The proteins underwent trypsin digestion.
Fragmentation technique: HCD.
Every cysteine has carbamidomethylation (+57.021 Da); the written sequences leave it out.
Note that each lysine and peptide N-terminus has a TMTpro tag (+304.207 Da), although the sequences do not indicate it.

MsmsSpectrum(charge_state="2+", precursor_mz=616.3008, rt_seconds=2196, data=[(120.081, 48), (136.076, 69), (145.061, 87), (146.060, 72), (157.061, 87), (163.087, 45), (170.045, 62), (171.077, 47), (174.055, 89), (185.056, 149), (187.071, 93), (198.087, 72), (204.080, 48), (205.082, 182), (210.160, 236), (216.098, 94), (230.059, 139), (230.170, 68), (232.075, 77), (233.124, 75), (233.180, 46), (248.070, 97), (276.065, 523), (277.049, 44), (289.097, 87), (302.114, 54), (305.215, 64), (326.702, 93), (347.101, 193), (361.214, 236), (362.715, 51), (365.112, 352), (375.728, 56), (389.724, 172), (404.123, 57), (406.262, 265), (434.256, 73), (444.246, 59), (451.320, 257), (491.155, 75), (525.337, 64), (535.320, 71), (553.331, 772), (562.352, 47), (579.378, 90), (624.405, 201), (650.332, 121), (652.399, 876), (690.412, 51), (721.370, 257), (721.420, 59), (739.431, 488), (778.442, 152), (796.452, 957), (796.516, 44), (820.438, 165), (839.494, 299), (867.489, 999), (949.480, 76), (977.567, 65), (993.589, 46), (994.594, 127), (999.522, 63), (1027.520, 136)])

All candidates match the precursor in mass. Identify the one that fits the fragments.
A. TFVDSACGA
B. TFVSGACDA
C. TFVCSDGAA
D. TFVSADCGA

Option B. Series b and y, matched ions: 3 for A, 9 for B, 3 for C and 4 for D.

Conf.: 99%
Fragment annotation: 120.081: imm(F), 145.061: int(SG), 187.071: y_2-H2O, 198.087: int(SGA-H2O), 204.080: int(AC-CO), 205.082: y_2, 216.098: int(SGA), 232.075: int(AC), 248.070: int(CD-CO), 276.065: int(CD), 289.097: int(GAC), 305.215: intact tag, 347.101: y_3-H2O, 365.112: y_3, 404.123: int(GACD), 406.262: b_1, 525.337: a_2, 535.320: b_2-H2O, 553.331: b_2, 624.405: a_3, 652.399: b_3, 721.420: b_4-H2O, 739.431: b_4, 778.442: b_5-H2O, 796.452: b_5, 839.494: a_6, 867.489: b_6, 999.522: a_7, 1027.520: b_7